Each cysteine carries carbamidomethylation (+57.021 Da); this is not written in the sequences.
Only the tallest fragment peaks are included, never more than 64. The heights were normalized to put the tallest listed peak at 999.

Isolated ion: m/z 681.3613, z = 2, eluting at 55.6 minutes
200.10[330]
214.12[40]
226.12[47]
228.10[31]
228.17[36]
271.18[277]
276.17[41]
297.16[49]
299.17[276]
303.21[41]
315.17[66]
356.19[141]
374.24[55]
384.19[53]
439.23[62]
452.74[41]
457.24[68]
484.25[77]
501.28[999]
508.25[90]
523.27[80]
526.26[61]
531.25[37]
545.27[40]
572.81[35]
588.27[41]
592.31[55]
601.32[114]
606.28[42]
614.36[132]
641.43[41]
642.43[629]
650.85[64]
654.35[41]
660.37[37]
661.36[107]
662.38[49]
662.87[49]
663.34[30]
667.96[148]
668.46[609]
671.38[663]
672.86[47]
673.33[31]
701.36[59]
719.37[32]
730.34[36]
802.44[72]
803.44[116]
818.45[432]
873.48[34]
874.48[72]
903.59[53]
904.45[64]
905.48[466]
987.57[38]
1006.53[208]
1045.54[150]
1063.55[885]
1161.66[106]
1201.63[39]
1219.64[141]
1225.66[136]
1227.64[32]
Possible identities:
* (carb)-VGVGTSFGLPQTR	0.99
Formula: C59H96N18O19
Mass error: -1.4 ppm
Organism: Homo sapiens
Fragment annotation: y2 = 276.17 | y4 = 501.28 | y5 = 614.36 | y6 = 671.38 | y7 = 818.45 | y8 = 905.48 | y9 = 1006.53 | y10 = 1063.55 | y12 = 1219.64 | b2 = 200.10 | b3 = 299.17 | b4 = 356.19 | b5 = 457.24 | y4-NH3 = 484.25 | y6-NH3 = 654.35 | y10-H2O = 1045.54 | y10-H2O²⁺ = 523.27 | y11-H2O²⁺ = 572.81 | y12-H2O = 1201.63 | y12-H2O²⁺ = 601.32 | b5-H2O = 439.23 | b6-H2O = 526.26 | b7-H2O = 673.33 | b8-H2O = 730.34 | a3 = 271.18 | internal GVG = 214.12 | internal PQ = 226.12 | internal GVGT = 315.17

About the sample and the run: The sample material stems from Homo sapiens. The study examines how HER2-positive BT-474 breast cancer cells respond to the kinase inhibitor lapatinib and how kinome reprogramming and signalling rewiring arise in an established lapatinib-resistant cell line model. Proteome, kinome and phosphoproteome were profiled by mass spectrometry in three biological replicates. Experimental condition: strain: BT-474; material: cultured breast cancer cells; extract: full proteome, hydrophilic strong anion exchange fractionation; fraction: 1. Protein digestion was performed with trypsin. Fragmentation was done with HCD.